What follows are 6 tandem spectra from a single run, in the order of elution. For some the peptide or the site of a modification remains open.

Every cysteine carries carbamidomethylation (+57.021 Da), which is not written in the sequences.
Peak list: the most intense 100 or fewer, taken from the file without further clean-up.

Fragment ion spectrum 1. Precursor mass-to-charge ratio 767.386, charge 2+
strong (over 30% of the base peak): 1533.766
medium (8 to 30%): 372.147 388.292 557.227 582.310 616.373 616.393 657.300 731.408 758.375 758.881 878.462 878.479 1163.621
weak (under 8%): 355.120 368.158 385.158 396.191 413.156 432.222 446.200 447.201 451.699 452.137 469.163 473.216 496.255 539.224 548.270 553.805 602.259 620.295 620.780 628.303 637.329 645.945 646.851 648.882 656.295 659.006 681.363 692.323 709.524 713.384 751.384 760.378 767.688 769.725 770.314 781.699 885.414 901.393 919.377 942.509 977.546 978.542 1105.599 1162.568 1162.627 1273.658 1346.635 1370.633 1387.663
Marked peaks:
m/z 1533.77: precursor
m/z 616.37: y_6
m/z 372.15: b_4
m/z 878.48: y_8
m/z 557.23: b_6
m/z 758.38: precursor-H2O 2+
m/z 758.88: precursor-H2O 2+ isotope
m/z 731.41: y_7
m/z 388.29: y_3
m/z 1162.63: y_11
m/z 656.30: b_7
m/z 681.36: y_13 2+
m/z 713.38: y_7-H2O
m/z 355.12: b_4-NH3
m/z 977.55: y_9
m/z 978.54: y_9 isotope
m/z 628.30: a_7
m/z 432.22: internal GQVF
m/z 1105.60: y_10
m/z 539.22: b_6-H2O
m/z 637.33: y_12-NH3 2+
m/z 1370.63: b_14-NH3
m/z 1273.66: y_12-NH3
m/z 1387.66: b_14
Rank 1: N[Deamidated]GAQGQVFDGGNKIK
Confidence: 95%

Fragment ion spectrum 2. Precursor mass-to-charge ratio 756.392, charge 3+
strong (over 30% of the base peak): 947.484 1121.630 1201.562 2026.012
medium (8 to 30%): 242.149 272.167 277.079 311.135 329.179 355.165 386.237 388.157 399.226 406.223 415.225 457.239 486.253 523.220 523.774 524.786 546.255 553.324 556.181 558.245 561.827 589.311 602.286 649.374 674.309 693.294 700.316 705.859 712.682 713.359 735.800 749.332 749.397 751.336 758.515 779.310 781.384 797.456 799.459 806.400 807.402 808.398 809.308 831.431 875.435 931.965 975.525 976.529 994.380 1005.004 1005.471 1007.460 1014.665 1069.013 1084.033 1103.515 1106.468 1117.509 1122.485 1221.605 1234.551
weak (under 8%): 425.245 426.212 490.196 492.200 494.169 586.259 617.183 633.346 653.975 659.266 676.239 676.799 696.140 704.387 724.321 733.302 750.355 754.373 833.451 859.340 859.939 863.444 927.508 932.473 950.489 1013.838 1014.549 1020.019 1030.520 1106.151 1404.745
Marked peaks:
m/z 2026.01: y_19
m/z 947.48: y_8
m/z 523.77: y_9 2+
m/z 831.43: y_16 2+
m/z 1069.01: y_20-NH3 2+
m/z 386.24: y_3-NH3
m/z 931.97: y_18 2+
m/z 457.24: internal EAQK
m/z 399.23: internal LAVN[Deamidated]
m/z 1005.00: y_19-NH3 2+
m/z 1221.61: b_12
m/z 242.15: b_2
m/z 750.36: b_7
m/z 704.39: y_6
m/z 932.47: y_18 2+ isotope
m/z 733.30: b_7-NH3
m/z 1404.75: y_13
Rank 1: LQYNSGSISSLAVN[Deamidated]QTEAQKK
Confidence: 30%
Lower-ranked matches: LQYNSGSISSLAVNQ[Deamidated]TEAQKK, probability 30%; anything else, probability 40%
The fragments leave the site open.

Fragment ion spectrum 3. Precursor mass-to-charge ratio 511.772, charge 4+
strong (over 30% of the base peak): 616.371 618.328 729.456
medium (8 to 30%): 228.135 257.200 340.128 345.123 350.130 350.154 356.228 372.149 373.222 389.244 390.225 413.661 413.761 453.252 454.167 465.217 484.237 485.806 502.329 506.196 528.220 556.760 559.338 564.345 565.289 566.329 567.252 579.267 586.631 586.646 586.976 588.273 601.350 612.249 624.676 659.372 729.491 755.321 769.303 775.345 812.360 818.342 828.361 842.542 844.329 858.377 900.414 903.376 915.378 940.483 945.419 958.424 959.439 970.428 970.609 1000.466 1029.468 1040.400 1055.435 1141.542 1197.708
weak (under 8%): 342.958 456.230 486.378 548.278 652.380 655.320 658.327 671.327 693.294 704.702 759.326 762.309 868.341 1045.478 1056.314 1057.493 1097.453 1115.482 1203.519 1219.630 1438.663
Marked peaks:
m/z 616.37: y_5
m/z 729.46: y_6
m/z 842.54: y_7
m/z 970.61: y_9
m/z 389.24: y_3
m/z 502.33: y_4
m/z 454.17: internal NSHD
m/z 559.34: y_10 2+
m/z 940.48: b_17-H2O 2+
m/z 356.23: internal LNK
m/z 373.22: y_10 3+
m/z 485.81: y_9 2+
m/z 652.38: y_11 2+
Rank 1: SSINSHDWFGALINLNKK
Confidence: 90%
Specificity: one end was not made by the enzyme

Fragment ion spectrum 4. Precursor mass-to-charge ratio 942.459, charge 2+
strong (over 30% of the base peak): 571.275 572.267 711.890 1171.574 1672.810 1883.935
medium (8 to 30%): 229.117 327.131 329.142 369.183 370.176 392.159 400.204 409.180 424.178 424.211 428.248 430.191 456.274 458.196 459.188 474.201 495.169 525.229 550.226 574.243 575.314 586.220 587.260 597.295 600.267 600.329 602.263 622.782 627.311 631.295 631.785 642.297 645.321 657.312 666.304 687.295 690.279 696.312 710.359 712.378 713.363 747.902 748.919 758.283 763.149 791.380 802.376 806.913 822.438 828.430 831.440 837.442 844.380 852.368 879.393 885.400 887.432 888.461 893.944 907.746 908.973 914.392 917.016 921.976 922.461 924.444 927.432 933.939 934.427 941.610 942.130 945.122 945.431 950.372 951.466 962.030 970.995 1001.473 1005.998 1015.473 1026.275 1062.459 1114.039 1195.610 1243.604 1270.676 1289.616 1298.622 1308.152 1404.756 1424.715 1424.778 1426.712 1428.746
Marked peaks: no ion series assigned
Rank 1: no peptide assigned

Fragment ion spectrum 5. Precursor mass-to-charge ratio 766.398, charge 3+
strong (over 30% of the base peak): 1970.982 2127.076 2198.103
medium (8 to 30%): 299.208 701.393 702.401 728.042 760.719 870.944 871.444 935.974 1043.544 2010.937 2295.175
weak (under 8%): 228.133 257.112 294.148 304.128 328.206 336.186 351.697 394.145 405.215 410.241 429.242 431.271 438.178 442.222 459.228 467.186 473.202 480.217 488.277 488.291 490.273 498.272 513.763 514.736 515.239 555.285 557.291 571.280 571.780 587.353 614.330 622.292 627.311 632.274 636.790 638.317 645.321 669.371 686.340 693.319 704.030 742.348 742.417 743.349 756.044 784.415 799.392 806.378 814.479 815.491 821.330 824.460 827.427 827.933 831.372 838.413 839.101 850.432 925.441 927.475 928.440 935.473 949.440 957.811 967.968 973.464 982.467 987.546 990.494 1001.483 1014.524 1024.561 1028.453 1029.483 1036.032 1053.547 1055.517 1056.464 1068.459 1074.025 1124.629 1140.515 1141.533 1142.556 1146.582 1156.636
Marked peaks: no ion series assigned
Rank 1: not identified

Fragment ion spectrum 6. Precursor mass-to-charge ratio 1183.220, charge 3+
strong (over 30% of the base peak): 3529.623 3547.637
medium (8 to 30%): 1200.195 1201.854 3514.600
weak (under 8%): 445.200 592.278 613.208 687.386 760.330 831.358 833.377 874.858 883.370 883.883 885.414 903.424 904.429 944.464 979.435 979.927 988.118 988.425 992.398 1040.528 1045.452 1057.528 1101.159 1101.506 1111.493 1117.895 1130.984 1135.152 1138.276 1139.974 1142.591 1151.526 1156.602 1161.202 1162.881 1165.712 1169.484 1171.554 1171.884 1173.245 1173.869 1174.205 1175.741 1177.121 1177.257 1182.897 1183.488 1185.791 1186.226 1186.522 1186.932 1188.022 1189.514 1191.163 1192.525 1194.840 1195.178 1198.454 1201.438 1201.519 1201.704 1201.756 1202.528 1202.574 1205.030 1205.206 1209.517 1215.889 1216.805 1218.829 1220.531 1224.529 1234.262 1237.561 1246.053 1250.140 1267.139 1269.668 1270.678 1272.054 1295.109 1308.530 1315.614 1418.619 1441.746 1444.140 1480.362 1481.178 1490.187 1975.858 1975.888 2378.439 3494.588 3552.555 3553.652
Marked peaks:
m/z 3547.64: precursor
m/z 1975.86: y_20
m/z 1246.05: y_25 2+
m/z 988.43: y_20 2+
m/z 1139.97: y_23 2+
m/z 1057.53: b_10
m/z 883.37: y_18 2+
m/z 979.44: y_20-H2O 2+
m/z 1269.67: b_12
m/z 1270.68: b_12 isotope
m/z 903.42: y_10-H2O
m/z 1156.60: b_11
m/z 904.43: y_10-H2O isotope
m/z 831.36: b_8
m/z 1130.98: y_23-H2O 2+
m/z 874.86: y_18-NH3 2+
Rank 1: AIGQSNEMLIVIDGMPINN[Deamidated]GNNTNDGTTAQSSGGR
Confidence: 30%
Lower-ranked matches: AIGQSNEMLIVIDGMPINNGNN[Deamidated]TNDGTTAQSSGGR, probability 5%; AIGQSNEMLIVIDGMPINNGN[Deamidated]NTNDGTTAQSSGGR, probability 5%; AIGQSNEMLIVIDGMPINNGNNTN[Deamidated]DGTTAQSSGGR, probability 5%; anything else, probability 55%
The fragments leave the site open.

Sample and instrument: Material from Flavobacterium johnsoniae was analysed. Sample details: medium: CYE medium. Digestion of the proteins employed trypsin. Tandem mass spectra were obtained on timsTOF Pro.